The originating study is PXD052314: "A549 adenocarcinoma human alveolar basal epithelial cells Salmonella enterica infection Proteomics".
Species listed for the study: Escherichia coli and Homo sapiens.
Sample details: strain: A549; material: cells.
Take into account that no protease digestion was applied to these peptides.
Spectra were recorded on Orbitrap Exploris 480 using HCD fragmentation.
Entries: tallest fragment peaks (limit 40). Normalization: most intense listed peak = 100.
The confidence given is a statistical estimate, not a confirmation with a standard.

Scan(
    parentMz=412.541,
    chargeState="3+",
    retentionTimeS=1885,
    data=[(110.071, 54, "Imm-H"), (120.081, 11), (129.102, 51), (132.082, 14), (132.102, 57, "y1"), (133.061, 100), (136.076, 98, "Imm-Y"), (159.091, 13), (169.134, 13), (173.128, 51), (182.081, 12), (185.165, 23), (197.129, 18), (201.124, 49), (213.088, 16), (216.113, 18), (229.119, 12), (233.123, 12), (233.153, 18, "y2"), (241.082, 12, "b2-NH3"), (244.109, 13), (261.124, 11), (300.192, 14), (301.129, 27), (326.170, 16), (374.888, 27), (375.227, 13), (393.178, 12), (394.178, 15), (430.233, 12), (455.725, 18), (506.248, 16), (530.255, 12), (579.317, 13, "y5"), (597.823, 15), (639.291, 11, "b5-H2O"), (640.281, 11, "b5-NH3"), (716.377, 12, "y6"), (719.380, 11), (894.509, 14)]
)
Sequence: QEVYHKSMTL
Probability correct: 90%
Other possibilities: none in contention
Formula: C54H86N14O17S; Share of listed intensity explained: 30%; Cleavages seen: 4 of 9; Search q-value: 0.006; Observed mass: 1234.601 Da